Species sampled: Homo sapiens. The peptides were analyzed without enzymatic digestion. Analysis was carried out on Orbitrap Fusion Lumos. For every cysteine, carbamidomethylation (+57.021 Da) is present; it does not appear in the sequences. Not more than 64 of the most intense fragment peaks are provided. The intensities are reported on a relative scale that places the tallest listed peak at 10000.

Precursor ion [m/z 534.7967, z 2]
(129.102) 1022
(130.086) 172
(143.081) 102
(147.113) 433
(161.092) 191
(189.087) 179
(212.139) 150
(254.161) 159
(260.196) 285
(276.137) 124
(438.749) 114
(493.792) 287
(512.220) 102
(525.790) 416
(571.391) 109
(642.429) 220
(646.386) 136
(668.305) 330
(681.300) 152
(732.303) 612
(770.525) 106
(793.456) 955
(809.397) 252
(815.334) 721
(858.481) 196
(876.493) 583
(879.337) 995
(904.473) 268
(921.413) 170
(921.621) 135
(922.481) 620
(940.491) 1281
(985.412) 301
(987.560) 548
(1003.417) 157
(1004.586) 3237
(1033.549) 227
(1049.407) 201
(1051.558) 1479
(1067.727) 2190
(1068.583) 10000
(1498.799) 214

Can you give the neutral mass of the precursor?
1067.579 Da = 2 × (m/z − 1.00728).

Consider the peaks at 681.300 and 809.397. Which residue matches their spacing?
A gap of 128.097 fits lysine (K), residue mass 128.095.

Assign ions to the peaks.
  147.113 y1
  260.196 y2
  646.386 y6
  793.456 y7
  940.491 y8
  276.137 b2
  681.300 b6
  809.397 b7
  922.481 b8
  129.102 y1-18
  130.086 y1-17
  876.493 y8-64
  212.139 b2-64
  858.481 b8-64
  904.473 b8-18
  525.790 precursor-18^2
  1068.583 precursor

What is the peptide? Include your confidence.
KM(+15.99)FNGSKLK [99%]

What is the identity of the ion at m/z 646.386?
m/z 646.386 is y6: the last 6 residues (NGSKLK), charge 1+.

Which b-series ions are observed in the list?
b2, b6, b7 and b8.

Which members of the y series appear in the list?
y1, y2, y6, y7 and y8.

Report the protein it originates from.
E3 ubiquitin-protein transferase RMND5A (RMND5A, Q9H871), residues 365 to 373.